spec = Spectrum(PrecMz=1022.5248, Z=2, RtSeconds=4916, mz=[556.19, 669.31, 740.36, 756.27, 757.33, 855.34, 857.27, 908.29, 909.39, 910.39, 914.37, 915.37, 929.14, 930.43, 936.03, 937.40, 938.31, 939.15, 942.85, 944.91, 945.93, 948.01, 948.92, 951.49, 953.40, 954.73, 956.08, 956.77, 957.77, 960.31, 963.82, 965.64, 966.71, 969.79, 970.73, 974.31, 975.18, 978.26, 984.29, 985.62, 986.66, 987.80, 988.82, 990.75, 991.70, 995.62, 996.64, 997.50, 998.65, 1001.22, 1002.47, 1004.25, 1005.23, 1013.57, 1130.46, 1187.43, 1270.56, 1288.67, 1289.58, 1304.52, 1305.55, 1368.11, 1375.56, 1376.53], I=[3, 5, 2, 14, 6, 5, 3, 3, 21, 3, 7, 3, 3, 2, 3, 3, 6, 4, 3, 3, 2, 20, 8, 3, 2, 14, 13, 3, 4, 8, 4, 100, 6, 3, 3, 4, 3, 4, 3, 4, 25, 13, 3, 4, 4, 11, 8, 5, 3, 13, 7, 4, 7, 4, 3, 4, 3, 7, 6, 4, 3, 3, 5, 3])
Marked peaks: y6 756.27; b9 1002.47; y8 914.37; b12 1288.67; b12 M+1 1289.58; y6 M+1 757.33; b6 669.31; y12 1375.56; b8 855.34; y11 1304.52; b11 1187.43; y8 M+1 915.37; y12 M+1 1376.53; y11 M+1 1305.55; b5 556.19; b10 1130.46; b12-H2O 1270.56; y7 857.27; b7 740.36
Proposed peptide: (cam)-SVQALIADFQGTPTFTYK (uncertain)
Observed mass: 2043.035 Da

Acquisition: The sample was digested using trypsin. Fragmentation used: CID. Fragment tolerance: 0.5 m/z.